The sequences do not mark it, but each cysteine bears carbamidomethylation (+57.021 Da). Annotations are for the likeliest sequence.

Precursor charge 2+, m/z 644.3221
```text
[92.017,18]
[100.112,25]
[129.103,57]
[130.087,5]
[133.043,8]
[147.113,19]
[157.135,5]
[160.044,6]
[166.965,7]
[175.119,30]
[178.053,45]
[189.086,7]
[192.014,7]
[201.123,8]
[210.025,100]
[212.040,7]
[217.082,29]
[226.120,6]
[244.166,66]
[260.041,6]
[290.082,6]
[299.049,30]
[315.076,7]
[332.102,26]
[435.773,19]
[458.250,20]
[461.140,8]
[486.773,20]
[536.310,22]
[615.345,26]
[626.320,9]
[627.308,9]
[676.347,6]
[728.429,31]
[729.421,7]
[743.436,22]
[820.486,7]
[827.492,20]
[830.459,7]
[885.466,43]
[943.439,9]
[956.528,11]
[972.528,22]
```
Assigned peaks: y1 147.113 | y2 244.166 | y6 615.345 | y7 728.429 | y8 827.492 | y9 956.528 | b3 332.102 | b4 461.140 | y1-H2O 129.103 | y1-NH3 130.087 | b3-NH3 315.076 | Imm-C(cam) 133.043
Call: NGCEVLTNGVPK, very high
Modified residues: only the fixed ones
Formula: C53H90N16O19S
Precursor error: +0.6 ppm
Explained intensity: 34%
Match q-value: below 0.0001
Source protein: Xaa-Pro aminopeptidase (pepP, Q9HTW6)
Residues the ladder does not order: N1-C3, T7-V10

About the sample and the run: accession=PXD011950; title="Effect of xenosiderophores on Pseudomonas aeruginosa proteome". Sample: Pseudomonas aeruginosa PAO1. Digest: trypsin. Data were collected on Q Exactive.